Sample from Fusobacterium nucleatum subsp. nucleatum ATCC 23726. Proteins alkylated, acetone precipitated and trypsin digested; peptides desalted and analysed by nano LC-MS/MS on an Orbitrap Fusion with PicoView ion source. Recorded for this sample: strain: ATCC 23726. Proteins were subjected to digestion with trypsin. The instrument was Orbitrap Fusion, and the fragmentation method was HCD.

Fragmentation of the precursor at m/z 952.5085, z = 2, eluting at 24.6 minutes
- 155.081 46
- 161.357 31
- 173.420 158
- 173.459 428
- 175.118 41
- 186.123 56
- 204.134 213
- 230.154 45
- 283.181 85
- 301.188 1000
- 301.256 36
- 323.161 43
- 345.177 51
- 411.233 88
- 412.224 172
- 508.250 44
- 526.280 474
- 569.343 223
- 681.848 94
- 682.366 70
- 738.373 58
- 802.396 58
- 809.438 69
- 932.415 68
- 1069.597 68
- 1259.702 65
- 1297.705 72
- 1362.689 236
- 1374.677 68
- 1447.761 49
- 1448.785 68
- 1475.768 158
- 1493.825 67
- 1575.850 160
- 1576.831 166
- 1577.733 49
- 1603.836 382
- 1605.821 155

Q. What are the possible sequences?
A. TKDYVIDREIEIQPGK, probability 99%

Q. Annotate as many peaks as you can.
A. 301.188 -> y3; 1603.836 -> b13; 1362.689 -> b11; 204.134 -> y2; 412.224 -> y4-NH3; 1475.768 -> b12; 681.848 -> b11^2+; 411.233 -> y4-H2O; 1297.705 -> y11; 1069.597 -> y9; 186.123 -> y2-H2O; 345.177 -> b3; 155.081 -> internal PG; 230.154 -> b2

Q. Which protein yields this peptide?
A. Outer membrane protein, OMP85 family (HMPREF0397_1768, D5REY3), residues 298 to 313.

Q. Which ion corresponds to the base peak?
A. The peak at m/z 301.188 is the ion y3, which here means the last 3 residues (PGK), charge 1+.